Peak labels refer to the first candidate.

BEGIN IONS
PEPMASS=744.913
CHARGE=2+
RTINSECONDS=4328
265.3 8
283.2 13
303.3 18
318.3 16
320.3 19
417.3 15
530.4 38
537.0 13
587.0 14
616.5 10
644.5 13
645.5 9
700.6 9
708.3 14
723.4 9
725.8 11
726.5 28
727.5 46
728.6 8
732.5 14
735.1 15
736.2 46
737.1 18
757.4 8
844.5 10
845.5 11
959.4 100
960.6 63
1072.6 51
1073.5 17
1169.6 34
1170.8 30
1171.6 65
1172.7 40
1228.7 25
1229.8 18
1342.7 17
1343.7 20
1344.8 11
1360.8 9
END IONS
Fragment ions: y3 318.3; y5 530.4; y7 732.5; y8 845.5; y11 1169.6; b2 320.3; b5 644.5; b6 757.4; b7 844.5; b8 959.4; b10 1171.6; b11 1228.7; b12 1342.7; b2-NH3 303.3; a5 616.5; y4 or b3 417.3; y10++ or b9++ 537.0; y10 or b9 1072.6; parent-H2O++ 736.2; b8 isotope 960.6; b10 isotope 1172.7; b11 isotope 1229.8
Match: YRPQVLSDIVGNK
Match probability: 0.99
Not ruled out: nothing close
PTMs: none | Elemental formula: C66H109N19O20 | Matched intensity: 69% | Backbone bonds with an ion: 8 of 12 | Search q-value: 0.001 | Protein's organism: Saccharomyces cerevisiae | Precursor neutral mass: 1487.811 Da

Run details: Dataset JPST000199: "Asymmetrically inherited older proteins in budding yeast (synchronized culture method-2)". Biological source: Saccharomyces cerevisiae. The peptides come from proteins digested with trypsin. Tandem mass spectra were obtained on LTQ Orbitrap. Fragments were measured at unit resolution, so match them within 0.5 m/z.